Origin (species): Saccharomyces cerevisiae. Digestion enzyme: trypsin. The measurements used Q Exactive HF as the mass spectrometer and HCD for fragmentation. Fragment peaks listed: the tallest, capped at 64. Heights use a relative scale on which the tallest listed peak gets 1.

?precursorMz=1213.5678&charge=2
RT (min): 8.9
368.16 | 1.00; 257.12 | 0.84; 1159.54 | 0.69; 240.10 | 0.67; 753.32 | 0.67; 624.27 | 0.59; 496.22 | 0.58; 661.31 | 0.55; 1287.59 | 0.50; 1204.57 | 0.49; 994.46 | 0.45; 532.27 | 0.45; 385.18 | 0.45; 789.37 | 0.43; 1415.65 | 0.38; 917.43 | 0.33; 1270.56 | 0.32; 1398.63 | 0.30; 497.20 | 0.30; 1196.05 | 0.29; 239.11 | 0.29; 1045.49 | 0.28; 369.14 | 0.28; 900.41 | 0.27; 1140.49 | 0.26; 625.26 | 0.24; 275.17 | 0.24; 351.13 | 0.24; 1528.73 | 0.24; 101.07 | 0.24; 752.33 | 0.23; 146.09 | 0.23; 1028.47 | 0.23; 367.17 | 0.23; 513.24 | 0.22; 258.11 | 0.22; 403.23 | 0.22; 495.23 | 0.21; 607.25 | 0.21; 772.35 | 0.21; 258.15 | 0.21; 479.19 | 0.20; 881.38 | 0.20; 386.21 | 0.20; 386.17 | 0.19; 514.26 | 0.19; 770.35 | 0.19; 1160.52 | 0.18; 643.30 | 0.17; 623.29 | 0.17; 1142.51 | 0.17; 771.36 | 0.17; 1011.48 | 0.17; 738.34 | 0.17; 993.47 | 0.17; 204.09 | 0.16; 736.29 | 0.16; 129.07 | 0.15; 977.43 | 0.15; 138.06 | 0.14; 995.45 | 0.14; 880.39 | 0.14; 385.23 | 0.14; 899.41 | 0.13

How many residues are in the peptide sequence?
19 residues in total.

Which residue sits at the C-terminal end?
K, lysine.

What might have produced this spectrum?
1. QQQQQEQLQQNQQQEEQQK 0.99

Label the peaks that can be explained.
a1 (101.07), b2-H2O (239.11), b2-NH3 (240.10), b2 (257.12), int. QE (258.11), y2-NH3 (258.15), y2 (275.17), b3-H2O (367.17), b3-NH3 (368.16), int. QQE (386.17), y3-NH3 (386.21), y3 (403.23), b4-H2O (495.23), b4-NH3 (496.22), b4 (513.24), y4-H2O (514.26), y4 (532.27), b5-H2O (623.29), b5-NH3 (624.27), y5-H2O (643.30), y5 (661.31), b6-H2O (752.33), b6-NH3 (753.32), b6 (770.35), y6-H2O (771.36), y6-NH3 (772.35), y6 (789.37), b7-H2O (880.39), b7-NH3 (881.38), y7-NH3 (900.41), y7 (917.43), b8-H2O (993.47), b8-NH3 (994.46), b8 (1011.48), y8-NH3 (1028.47), y8 (1045.49), y9-NH3 (1142.51), y9 (1159.54), prec-H2O++ (1204.57), y10-NH3 (1270.56), y10 (1287.59), y11-NH3 (1398.63), y11 (1415.65), y12 (1528.73)

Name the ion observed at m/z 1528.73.
The ion observed at m/z 1528.73 is y12. It represents the last 12 residues (LQQNQQQEEQQK), charge 1+.

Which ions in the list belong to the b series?
b2, b4, b6 and b8.

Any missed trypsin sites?
The peptide contains none.

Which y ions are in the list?
y2, y3, y4, y5, y6, y7, y8, y9, y10, y11 and y12.